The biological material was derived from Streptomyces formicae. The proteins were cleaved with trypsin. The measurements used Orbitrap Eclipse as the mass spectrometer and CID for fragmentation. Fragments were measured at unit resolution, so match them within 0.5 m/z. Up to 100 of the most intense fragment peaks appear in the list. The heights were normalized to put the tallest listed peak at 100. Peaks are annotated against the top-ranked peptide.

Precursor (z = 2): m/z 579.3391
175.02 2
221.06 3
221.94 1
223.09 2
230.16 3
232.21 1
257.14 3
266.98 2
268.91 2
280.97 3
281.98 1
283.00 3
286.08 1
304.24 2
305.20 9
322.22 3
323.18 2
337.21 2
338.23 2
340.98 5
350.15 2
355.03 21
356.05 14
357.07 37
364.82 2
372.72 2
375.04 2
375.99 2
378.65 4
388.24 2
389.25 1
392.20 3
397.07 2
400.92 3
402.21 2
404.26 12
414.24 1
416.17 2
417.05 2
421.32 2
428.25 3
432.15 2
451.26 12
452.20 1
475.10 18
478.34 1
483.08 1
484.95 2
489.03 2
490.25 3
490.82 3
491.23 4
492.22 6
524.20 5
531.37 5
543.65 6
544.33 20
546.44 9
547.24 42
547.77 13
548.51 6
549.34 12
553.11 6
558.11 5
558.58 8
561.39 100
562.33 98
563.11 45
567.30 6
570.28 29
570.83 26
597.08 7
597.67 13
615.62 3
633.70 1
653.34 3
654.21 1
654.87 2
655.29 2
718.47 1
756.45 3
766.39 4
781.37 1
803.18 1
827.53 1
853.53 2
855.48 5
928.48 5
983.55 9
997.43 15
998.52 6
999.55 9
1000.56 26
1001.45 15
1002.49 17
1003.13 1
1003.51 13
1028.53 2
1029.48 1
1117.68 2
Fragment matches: b1 at 392.20, b3-H2O at 544.33, precursor-H2O++ at 570.28, y6 at 653.34, y6 isotope at 654.21, b5 at 756.45, y7 at 766.39, b6 at 855.48, b7 at 983.55
Hits:
  [+304.2071]-SLGGHVQR | 0.95
Modified residues: a TMTpro tag on the N-terminus
Calculated monoisotopic mass: 1156.6637 Da
Explained intensity: 9%
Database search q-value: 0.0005
Protein: Transcriptional regulator, GntR family (KY5_7941, A0A291QMM7)
Position in protein: 161-168
Organism: Streptomyces formicae
Precursor neutral mass: 1156.664 Da
Stretches of unproven order: G3-H5